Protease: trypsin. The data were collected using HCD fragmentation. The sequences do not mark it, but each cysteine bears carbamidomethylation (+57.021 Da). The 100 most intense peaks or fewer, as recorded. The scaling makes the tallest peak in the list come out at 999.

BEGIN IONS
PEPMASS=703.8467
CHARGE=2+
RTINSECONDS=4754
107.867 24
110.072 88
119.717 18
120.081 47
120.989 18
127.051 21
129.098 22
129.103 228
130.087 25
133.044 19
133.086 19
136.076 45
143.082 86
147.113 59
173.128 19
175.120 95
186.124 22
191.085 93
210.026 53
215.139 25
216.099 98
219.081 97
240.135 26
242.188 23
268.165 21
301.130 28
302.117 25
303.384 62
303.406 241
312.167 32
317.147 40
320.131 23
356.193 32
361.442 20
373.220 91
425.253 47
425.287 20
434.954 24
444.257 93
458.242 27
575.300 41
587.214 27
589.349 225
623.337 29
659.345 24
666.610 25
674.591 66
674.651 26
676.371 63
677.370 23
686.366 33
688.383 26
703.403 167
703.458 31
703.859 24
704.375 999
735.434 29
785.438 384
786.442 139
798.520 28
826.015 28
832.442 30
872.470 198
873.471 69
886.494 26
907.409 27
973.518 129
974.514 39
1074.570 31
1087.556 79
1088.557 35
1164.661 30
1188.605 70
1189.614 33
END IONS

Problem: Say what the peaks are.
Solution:
175.120 → y1 +R
373.220 → y3 +PT
444.257 → y4 +A
575.300 → y5 +M
688.383 → y6 +L
785.438 → y7 +P
872.470 → y8 +S
973.518 → y9 +T
1087.556 → y10 +N
1188.605 → y11 +T
219.081 → b2 +SM
320.131 → b3 +T
356.193 → y3-NH3
302.117 → b3-H2O
191.085 → a2
317.147 → internal TNT
786.442 → y7+i
873.471 → y8+i
974.514 → y9+i
1088.557 → y10+i
1189.614 → y11+i

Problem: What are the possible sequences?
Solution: SMTNTSPLMAPTR
Estimated confidence: 0.99

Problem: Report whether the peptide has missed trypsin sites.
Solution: No missed cleavages.

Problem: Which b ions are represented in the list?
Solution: b2 and b3.

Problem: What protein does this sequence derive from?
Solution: FI03684p (CG10512-RA, B5RIN9), residues 284 to 296; number of other genes with the same peptide: 2.